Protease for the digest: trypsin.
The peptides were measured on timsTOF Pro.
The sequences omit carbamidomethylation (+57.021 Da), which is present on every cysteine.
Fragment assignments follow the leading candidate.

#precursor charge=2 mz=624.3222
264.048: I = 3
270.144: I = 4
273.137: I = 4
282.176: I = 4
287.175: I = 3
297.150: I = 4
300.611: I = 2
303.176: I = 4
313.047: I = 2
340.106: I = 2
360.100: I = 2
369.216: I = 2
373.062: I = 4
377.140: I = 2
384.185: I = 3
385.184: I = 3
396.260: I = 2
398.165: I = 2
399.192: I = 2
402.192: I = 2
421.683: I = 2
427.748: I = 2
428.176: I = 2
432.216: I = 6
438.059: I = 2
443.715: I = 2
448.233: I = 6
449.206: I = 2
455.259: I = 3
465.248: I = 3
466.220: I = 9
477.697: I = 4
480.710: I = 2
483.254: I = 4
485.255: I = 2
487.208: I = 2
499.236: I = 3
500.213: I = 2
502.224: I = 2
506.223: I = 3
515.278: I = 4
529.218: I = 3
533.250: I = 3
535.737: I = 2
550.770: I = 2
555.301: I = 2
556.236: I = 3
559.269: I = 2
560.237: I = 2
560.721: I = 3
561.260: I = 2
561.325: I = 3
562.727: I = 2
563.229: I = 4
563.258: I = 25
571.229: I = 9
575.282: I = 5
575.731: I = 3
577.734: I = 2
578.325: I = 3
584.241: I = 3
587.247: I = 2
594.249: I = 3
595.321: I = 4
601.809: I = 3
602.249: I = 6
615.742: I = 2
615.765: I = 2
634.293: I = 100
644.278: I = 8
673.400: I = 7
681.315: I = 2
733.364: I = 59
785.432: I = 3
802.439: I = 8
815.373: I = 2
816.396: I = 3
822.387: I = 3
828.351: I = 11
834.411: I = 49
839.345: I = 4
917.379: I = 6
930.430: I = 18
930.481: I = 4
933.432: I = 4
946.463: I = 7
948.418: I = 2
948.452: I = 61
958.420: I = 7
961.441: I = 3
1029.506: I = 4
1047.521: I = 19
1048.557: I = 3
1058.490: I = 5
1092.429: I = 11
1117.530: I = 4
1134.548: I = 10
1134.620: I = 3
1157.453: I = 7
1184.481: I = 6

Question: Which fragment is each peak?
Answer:
303.176,y(2) +QR
432.216,y(3) +E
563.258,y(4) +M
634.293,y(5) +A
733.364,y(6) +V
834.411,y(7) +T
948.452,y(8) +N
1047.521,y(9) +V
1134.548,y(10) +S
515.278,b(5)
816.396,y(7)-H2O
466.220,y(8)-NH3++
1029.506,y(9)-H2O
1117.530,y(10)-NH3
559.269,y(10)-NH3++
282.176,b(3)-H2O

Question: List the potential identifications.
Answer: LSVNTVAMEQR
Match confidence: confident, 99%
Not ruled out: n/a

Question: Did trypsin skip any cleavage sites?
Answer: Zero missed sites.

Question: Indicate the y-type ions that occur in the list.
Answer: y2, y3, y4, y5, y6, y7, y8, y9 and y10.

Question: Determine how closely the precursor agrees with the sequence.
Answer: The calculated m/z comes out at 624.3243, for an error of -3.3 ppm.